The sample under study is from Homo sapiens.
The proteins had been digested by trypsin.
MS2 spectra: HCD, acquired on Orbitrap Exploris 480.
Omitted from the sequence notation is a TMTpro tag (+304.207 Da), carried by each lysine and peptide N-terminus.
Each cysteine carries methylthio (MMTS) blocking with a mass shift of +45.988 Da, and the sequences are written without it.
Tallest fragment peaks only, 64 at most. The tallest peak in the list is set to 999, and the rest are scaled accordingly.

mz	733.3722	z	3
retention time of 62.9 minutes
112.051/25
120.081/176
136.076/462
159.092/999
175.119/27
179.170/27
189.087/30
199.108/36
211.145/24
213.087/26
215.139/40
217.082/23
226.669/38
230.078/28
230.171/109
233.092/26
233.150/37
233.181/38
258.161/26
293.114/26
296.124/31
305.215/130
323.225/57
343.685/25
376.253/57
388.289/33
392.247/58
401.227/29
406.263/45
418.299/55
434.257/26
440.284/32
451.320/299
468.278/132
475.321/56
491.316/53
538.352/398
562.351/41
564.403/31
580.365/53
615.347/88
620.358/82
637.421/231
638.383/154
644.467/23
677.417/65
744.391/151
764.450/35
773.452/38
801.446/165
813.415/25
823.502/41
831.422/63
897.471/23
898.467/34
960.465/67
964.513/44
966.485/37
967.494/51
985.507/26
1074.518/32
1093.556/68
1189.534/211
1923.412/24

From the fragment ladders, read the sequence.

Converting the precursor at m/z 733.3722 (3+) to neutral mass gives 2197.095 Da.

We read the y series from the C-terminus, starting from water plus a proton (19.018):
y1 451.320: +432.302 = K(+304.21)
y2 538.352: +87.032 = S
y3 637.421: +99.069 = V
y4 823.502: +186.081 = W
Remaining mass between the last y ion and MH+: 1374.60 = a gap of unknown composition

The b-ion series, read from the N-terminus, with a start of 1.007 (one proton):
b1 468.278: +467.271 = Y with the terminal +304.21
b2 615.347: +147.069 = F
b3 744.391: +129.044 = E
b4 831.422: +87.031 = S
b5 960.465: +129.043 = E
b7 1189.534: +229.069 = a gap consistent with D + N

From b 1189.534, y 823.502 and the neutral mass: 186.07 = W

Combined: YFESE(229.069 Da)WWVSK. These steps give only the mass of each gap.

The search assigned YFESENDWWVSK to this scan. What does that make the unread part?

229.069: ND, 229.070 by calculation
Calculated mass 2197.098 Da; observed 2197.095 Da.

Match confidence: high
Explained peaks: {"Imm-F": 120.081, "Imm-Y": 136.076, "Imm-W": 159.092, "internal-ES-CO": 189.087, "internal-ES": 217.082, "internal-ND": 230.078, "whole tag": 305.215, "a1": 440.284, "y1": 451.320, "b1": 468.278, "y2": 538.352, "b2": 615.347, "y3": 637.421, "b3": 744.391, "b4-H2O": 813.415, "y4": 823.502, "b4": 831.422, "b5": 960.465, "b7": 1189.534}